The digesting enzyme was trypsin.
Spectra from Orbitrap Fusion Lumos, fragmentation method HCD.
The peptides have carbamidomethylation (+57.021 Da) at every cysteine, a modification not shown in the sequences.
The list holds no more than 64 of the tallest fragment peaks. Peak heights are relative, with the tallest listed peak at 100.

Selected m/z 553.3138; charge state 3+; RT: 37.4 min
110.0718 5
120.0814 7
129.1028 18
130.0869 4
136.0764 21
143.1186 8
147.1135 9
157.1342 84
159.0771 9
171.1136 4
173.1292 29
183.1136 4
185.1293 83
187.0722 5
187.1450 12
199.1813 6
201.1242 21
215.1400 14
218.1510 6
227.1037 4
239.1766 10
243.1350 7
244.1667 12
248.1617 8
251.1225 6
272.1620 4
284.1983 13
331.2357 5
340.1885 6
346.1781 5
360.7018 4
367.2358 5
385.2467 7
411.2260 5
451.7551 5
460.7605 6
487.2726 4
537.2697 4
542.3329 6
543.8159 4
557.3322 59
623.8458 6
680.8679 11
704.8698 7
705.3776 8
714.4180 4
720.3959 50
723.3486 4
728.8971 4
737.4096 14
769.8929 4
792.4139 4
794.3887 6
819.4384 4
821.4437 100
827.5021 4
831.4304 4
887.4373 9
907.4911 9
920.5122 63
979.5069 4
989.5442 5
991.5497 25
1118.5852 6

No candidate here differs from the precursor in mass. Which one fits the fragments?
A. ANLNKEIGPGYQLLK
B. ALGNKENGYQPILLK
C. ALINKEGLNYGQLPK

Choice C (ALINKEGLNYGQLPK). b and y ion matches: 2 for A, 4 for B and 10 for C.

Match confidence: very strong
Annotation: 129.1028 = y1-H2O | 130.0869 = y1-NH3 | 136.0764 = immonium Y | 147.1135 = y1 | 157.1342 = a2 | 185.1293 = b2 | 244.1667 = y2 | 542.3329 = y5 | 623.8458 = y11++ | 680.8679 = y12++ | 728.8971 = y13-NH3++ | 737.4096 = y13++ | 819.4384 = y7 | 989.5442 = y9 | 1118.5852 = y10
Likely also present: LAVTYPEIAK [z=2] - 218.1510 = y2 | 284.1983 = b3 | 331.2357 = y3 | 385.2467 = b4 | 557.3322 = y5 | 720.3959 = y6 | 821.4437 = y7 | 920.5122 = y8 | 991.5497 = y9